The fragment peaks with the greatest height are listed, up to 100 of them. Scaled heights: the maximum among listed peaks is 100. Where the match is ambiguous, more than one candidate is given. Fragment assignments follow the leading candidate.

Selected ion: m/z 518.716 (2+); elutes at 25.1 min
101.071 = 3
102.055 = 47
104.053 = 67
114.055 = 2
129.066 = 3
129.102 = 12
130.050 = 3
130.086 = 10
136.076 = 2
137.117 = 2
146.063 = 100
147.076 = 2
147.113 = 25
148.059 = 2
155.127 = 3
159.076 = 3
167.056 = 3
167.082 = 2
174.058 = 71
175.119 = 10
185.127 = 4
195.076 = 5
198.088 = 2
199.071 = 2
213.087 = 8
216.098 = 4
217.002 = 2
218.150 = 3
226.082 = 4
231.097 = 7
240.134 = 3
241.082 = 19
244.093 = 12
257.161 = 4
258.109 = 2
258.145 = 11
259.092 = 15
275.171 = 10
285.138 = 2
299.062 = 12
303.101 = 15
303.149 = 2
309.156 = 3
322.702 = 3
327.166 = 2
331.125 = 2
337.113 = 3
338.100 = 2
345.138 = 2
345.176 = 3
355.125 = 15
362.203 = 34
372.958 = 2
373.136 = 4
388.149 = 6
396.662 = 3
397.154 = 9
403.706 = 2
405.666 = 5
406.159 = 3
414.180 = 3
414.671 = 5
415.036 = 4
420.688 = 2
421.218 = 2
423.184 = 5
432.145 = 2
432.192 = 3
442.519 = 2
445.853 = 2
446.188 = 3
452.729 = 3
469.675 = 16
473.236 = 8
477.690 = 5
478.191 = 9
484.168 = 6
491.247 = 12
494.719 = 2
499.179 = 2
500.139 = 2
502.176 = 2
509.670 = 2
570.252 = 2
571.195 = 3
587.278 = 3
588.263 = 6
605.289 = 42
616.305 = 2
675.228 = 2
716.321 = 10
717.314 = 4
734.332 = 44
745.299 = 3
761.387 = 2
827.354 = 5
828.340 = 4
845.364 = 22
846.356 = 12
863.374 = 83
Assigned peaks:
Q immonium	101.071
E immonium	102.055
M immonium	104.053
y(1)-H2O	129.102
y(1)-NH3	130.086
a(1)	146.063
y(1)	147.113
b(1)	174.058
int SQ-H2O	198.088
int SQ	216.098
int EN-H2O	226.082
int EE-CO	231.097
int EE-H2O	241.082
int EN	244.093
y(2)-H2O	257.161
y(2)-NH3	258.145
int EE	259.092
y(2)	275.171
b(2)	303.101
y(5)++	303.149
int NES	331.125
int ESQ	345.138
y(3)-NH3	345.176
int EEN-H2O	355.125
y(3)	362.203
int EEN	373.136
y(7)-H2O++	423.184
b(3)	432.145
y(7)++	432.192
y(4)-H2O	473.236
y(4)	491.247
int EENE	502.176
y(5)-H2O	587.278
y(5)-NH3	588.263
y(5)	605.289
b(5)	675.228
y(6)-H2O	716.321
y(6)	734.332
y(7)-H2O	845.364
y(7)	863.374
Best candidate: [Acetyl]-MEENESQK (high, 99%)
PTMs: acetylation on the N-terminus
Chemical formula: C40H65N11O19S
Calculated monoisotopic mass: 1035.4179 Da
From protein: Sickle tail protein homolog (KIAA1217, Q5T5P2)
Species: Homo sapiens

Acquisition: This sample is of Homo sapiens origin. Sample details: material: cells; strain: 143B.TK- and its rho0 derivative (mixed); method: SILAC labelling, Q Exactive; silac mix: rho0 cells versus parental 143B.TK- cells. Proteins were cut into peptides with trypsin. Fragmented by HCD.